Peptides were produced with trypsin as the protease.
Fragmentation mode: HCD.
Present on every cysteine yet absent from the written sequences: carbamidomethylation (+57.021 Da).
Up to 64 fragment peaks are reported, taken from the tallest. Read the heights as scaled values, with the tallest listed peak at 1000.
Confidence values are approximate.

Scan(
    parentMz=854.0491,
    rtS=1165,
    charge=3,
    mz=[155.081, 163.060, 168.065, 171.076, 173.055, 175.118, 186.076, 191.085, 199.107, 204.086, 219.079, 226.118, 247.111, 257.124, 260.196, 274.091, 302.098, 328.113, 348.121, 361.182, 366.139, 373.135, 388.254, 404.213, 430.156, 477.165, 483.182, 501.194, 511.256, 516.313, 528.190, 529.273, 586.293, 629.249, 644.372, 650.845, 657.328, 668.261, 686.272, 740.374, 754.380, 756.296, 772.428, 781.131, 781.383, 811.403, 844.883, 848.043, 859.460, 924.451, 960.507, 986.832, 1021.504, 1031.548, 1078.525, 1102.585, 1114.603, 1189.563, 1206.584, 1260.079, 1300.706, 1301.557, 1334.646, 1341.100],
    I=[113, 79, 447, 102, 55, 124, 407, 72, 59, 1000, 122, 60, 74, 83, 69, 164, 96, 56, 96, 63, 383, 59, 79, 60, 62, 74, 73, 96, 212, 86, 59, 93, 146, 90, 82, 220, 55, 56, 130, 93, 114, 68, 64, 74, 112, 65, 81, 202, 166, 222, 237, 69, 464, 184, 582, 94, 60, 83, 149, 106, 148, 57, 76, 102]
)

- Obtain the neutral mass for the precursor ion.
  That works out to 2559.125 Da: (m/z − 1.00728) × 3.

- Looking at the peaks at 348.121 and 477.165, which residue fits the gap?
  A gap of 129.044 fits glutamate (E), residue mass 129.043.

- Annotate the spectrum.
  260.196 [y2 +LK]; 388.254 [y3 +Q]; 516.313 [y4 +Q]; 644.372 [y5 +Q]; 772.428 [y6 +Q]; 859.460 [y7 +S]; 960.507 [y8 +T]; 1031.548 [y9 +A]; 1102.585 [y10 +A]; 650.845 [y12^2 +PT]; 219.079 [b2 +M[Oxidation]A]; 348.121 [b3 +E]; 477.165 [b4 +E]; 155.081 [b2-64]; 191.085 [a2]; 848.043 [precursor-18^3]

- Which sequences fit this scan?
  M[Oxidation]AEESSSSSSSSSPTAATSQQQQLK
Estimated confidence: secure, 99%

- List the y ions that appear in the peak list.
  y2, y3, y4, y5, y6, y7, y8, y9, y10 and y12.